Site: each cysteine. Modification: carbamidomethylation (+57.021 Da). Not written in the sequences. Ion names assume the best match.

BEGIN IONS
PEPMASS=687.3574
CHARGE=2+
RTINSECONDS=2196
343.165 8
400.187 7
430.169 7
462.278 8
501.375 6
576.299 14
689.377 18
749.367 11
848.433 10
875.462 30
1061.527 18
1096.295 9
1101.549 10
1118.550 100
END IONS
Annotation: 576.30 [y5+] | 689.38 [y6+ +L] | 875.46 [y7+ +W] | 1061.53 [y9+ +GE] | 1118.55 [y10+ +G] | 430.17 [internal GGEW]
Candidates:
#1 VGVGGEWLNDLSK, very likely, 90%
Mods: none; Monoisotopic mass: 1372.6987 Da; Error: +1.1 ppm; Cleavages seen: 5 of 12; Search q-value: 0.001; Measured neutral mass: 1372.700 Da; Cleavage: one end was not made by the enzyme

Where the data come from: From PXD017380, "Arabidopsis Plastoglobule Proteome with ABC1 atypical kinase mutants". Biological source: Arabidopsis thaliana. Proteins were subjected to digestion with trypsin. Instrument | Q Exactive.